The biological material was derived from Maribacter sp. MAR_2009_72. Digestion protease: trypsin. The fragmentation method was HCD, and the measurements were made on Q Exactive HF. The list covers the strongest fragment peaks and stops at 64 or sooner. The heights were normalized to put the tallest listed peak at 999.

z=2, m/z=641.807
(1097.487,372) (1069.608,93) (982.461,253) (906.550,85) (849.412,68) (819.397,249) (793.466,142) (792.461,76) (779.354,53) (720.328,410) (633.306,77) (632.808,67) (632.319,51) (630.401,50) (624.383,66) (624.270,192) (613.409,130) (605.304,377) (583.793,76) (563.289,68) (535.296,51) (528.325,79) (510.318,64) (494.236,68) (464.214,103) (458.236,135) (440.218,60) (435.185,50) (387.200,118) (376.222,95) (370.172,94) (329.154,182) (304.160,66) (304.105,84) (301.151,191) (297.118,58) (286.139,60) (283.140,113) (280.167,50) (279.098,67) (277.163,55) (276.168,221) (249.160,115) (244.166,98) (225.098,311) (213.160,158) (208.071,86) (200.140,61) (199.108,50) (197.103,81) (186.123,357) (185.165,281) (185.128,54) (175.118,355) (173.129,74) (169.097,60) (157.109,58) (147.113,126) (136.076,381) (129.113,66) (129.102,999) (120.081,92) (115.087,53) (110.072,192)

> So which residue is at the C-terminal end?
That is arginine (R).

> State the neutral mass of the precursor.
1281.599 Da, the result of (m/z minus 1.00728) times 2.

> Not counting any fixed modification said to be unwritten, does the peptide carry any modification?
Nope.

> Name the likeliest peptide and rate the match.
GKDYVDFAPDR
Confidence: very strong, 99%

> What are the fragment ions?
imm(F) 120.081
imm(R) 129.113
imm(Y) 136.076
y1-H2O 157.109
b2-NH3 169.097
y1 175.118
b2 186.123
DY internal 279.098
b3-H2O 283.140
b3 301.151
y3-NH3 370.172
y3 387.200
y4 458.236
b4 464.214
y5 605.304
parent-H2O 2+ 632.808
parent-H2O 2+ isotope 633.306
y6 720.328
y7 819.397
y8 982.461
y9 1097.487